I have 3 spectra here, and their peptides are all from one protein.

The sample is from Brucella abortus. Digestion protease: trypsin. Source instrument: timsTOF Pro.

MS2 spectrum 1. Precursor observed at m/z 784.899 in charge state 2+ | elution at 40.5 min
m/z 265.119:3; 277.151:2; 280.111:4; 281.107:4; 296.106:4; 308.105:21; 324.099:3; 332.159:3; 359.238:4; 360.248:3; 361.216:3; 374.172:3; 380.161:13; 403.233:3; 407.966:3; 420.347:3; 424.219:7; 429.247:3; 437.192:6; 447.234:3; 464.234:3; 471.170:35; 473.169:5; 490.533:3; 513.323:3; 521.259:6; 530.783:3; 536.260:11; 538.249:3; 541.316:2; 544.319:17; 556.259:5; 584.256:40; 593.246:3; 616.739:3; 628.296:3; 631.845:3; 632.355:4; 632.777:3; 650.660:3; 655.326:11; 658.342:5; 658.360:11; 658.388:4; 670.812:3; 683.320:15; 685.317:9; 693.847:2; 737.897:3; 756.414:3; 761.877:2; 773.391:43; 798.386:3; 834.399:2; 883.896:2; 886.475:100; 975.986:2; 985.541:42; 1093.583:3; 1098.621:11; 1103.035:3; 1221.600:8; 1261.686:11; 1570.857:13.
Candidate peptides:
  FC(+57.02)YLVLDNGQALR (confidence 99%)
Identified fragments: 277.151 (YL internal), 280.111 (a2+), 296.106 (C(+57.02)Y-CO internal), 308.105 (b2+), 324.099 (C(+57.02)Y internal), 359.238 (y3+), 471.170 (b3+), 544.319 (y5+), 556.259 (a4+), 584.256 (b4+), 655.326 (a5+), 658.360 (y6+), 683.320 (b5+), 773.391 (y7+), 886.475 (y8+), 985.541 (y9+), 1098.621 (y10+), 1261.686 (y11+)

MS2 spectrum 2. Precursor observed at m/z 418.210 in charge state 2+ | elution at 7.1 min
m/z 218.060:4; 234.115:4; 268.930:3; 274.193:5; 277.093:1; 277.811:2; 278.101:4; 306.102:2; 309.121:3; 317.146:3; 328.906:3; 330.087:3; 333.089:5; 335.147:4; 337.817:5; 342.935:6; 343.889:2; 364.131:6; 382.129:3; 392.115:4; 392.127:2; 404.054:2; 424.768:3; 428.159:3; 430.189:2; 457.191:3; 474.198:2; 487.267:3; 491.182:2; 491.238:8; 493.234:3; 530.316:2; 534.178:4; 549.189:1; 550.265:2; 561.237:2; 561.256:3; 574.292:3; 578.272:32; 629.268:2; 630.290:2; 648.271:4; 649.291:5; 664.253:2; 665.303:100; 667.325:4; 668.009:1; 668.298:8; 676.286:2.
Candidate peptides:
  AVSSGC(+57.02)VR (confidence 99%)
Identified fragments: 218.060 (GC(+57.02) internal), 274.193 (y2+), 491.238 (y4+), 561.237 (y5-NH3+), 578.272 (y5+), 648.271 (y6-NH3+), 665.303 (y6+)

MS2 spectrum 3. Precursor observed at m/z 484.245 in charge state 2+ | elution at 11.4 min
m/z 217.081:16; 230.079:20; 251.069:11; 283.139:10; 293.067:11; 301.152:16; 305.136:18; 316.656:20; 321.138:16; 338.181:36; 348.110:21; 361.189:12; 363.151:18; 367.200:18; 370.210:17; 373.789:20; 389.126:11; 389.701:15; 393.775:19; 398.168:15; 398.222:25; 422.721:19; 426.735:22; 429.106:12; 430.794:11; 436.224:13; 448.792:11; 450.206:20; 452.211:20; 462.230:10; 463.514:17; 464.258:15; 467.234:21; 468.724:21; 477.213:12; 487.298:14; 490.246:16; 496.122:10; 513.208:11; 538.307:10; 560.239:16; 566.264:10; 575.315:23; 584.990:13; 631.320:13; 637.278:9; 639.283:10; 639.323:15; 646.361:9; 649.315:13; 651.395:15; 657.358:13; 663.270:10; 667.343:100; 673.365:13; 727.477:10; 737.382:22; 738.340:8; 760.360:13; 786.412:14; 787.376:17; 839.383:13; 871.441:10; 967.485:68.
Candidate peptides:
  DGKDTLYR (confidence 95%)
Identified fragments: 283.139 (b3-H2O+), 301.152 (b3+), 338.181 (y2+), 398.168 (b4-H2O+), 398.222 (y6++), 426.735 (y7++), 667.343 (y5+), 967.485 (prec+)

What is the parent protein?
L,D-TPase catalytic domain-containing protein (BruAb1_0586, Q57EH0).

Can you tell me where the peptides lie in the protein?
FCYLVLDNGQALR (109-121), DGKDTLYR (189-196), AVSSGCVR (209-216).

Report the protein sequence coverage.
That is 29 of 238 residues, so 12%.